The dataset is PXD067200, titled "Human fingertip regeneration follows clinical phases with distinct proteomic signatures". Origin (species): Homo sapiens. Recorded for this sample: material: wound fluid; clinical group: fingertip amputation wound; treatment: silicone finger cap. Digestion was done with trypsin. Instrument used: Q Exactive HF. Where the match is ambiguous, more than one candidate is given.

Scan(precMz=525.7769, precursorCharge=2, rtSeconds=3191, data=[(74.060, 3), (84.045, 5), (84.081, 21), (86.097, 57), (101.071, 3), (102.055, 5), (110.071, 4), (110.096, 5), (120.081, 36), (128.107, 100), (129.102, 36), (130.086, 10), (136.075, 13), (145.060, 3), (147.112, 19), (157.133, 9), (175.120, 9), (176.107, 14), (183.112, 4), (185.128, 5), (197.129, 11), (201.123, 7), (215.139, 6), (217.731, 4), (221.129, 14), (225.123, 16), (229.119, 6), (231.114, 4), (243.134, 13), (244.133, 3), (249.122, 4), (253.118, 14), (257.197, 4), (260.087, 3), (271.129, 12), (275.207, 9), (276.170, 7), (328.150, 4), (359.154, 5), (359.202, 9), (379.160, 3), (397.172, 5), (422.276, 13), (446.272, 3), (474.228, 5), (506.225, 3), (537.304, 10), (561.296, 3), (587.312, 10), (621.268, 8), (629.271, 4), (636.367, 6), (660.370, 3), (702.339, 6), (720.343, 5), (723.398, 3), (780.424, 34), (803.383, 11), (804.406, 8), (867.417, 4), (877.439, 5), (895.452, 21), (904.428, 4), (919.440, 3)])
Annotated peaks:
- 147.112: y1 +K
- 275.207: y2 +K
- 422.276: y3 +F
- 537.304: y4 +D
- 636.367: y5 +V
- 723.398: y6 +S
- 780.424: y7 +G
- 895.452: y8 +D
- 271.129: b2 +[+42.0106]-LD
- 328.150: b3 +G
- 629.271: b6 +SVD
- 129.102: y1-H2O
- 130.086: y1-NH3
- 257.197: y2-H2O
- 877.439: y8-H2O
- 253.118: b2-H2O
- 397.172: b4-H2O
- 128.107: a1
- 243.134: a2
- 145.060: internal GS
- 260.087: internal DGS
- 276.170: internal FK
- 359.154: internal DGSV
- 84.081: imm(K-NH3)
- 86.097: imm(L/I)
- 120.081: imm(F)
Best candidate: [+42.0106]-LDGSVDFKK
Reliability: 90%
Chemical formula: C47H75N11O16 | Theoretical neutral mass: 1049.5393 Da | Error: -0.1 ppm | Bonds covered: 8 of 8 | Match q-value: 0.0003 | Source protein: Fibrinogen gamma chain (FGG, P02679) | Position in protein: 224-232 | Measured neutral mass: 1049.539 Da | Order not fixed by the main ion series: none